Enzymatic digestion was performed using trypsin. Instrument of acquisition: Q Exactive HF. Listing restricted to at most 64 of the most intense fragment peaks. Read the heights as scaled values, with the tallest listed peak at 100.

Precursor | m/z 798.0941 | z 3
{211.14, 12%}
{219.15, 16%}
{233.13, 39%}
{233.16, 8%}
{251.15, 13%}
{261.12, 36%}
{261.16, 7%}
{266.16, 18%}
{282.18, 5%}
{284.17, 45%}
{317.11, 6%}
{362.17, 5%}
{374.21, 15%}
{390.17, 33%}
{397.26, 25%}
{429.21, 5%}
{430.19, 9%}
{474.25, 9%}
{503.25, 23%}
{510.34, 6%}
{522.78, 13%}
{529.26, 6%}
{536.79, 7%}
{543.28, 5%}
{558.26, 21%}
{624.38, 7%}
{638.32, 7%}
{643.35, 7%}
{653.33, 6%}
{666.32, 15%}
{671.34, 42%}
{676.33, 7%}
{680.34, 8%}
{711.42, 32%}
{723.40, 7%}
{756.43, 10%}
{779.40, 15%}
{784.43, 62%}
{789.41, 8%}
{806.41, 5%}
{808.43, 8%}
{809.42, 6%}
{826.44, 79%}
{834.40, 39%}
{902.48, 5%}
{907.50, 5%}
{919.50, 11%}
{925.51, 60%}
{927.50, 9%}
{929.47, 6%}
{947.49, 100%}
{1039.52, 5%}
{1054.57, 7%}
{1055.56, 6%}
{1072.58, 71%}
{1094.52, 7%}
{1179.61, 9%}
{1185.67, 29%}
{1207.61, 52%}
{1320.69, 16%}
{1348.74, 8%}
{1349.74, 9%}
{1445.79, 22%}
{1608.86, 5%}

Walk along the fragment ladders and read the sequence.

The precursor has m/z 798.0941 and charge 3+, which gives a neutral mass of 2391.260 Da.

Take water plus a proton (19.018) as the start and read the y series from the C-terminus:
y2 284.17: +265.15 = possibly H + K (order not shown)
y3 397.26: +113.09 = L/I
y4 510.34: +113.08 = L/I
y5 624.38: +114.04 = N
y6 711.42: +87.04 = S
y7 826.44: +115.02 = D
y8 925.51: +99.07 = V
y9 1072.58: +147.07 = F
y10 1185.67: +113.09 = L/I
y11 1348.74: +163.07 = Y
y12 1445.79: +97.05 = P
y13 1608.86: +163.07 = Y
Step from the final y ion to the whole peptide (MH+): 783.41 = a stretch that the mass alone does not identify

Take a proton (1.007) as the start and read the b series from the N-terminus:
b2 211.14: +210.13 = possibly L/I + P (order not shown)
b3 282.18: +71.04 = A
b? 671.34: +389.16 = a stretch that the mass alone does not identify
b? 784.43: +113.09 = L/I
b? 947.49: +163.06 = Y
b? 1207.61: +260.12 = possibly L/I + M(+15.99), or P + Y (order not shown)
b? 1320.69: +113.08 = L/I

Partial sequence: [210.13 Da]A[389.16 Da]LYPYLFVDSNLL[265.15 Da]. Any L could be I.

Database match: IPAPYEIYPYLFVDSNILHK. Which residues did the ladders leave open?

IP weighs 210.137, for the gap of 210.13.
PYE weighs 389.159, for the gap of 389.16.
HK weighs 265.154, for the gap of 265.15.
Peptide mass: 2391.251 Da (calculated).

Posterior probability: 98%
Fragment matches: 284.17 (y2) | 397.26 (y3) | 510.34 (y4) | 624.38 (y5) | 711.42 (y6) | 826.44 (y7) | 925.51 (y8) | 1072.58 (y9) | 536.79 (y9^2) | 1185.67 (y10) | 1348.74 (y11) | 1445.79 (y12) | 723.40 (y12^2) | 1608.86 (y13) | 211.14 (b2) | 282.18 (b3) | 671.34 (b6) | 784.43 (b7) | 947.49 (b8) | 1207.61 (b10) | 1320.69 (b11) | 266.16 (y2-18) | 808.43 (y7-18) | 809.42 (y7-17) | 907.50 (y8-18) | 1054.57 (y9-18) | 1055.56 (y9-17) | 653.33 (b6-18) | 929.47 (b8-18) | 643.35 (a6) | 756.43 (a7) | 919.50 (a8) | 1179.61 (a10) | 233.13 (internal-PY-28) | 233.16 (internal-LF-28) | 251.15 (internal-LH) | 261.12 (internal-PY) | 261.16 (internal-LF) | 317.11 (internal-DSN) | 362.17 (internal-FVD) | 374.21 (internal-IYP) | 390.17 (internal-PYE) | 429.21 (internal-PAPY) | 430.19 (internal-DSNI) | 503.25 (internal-PYEI) | 558.26 (internal-PAPYE) | 666.32 (internal-PYEIY) | 1349.74 (y11 iso1)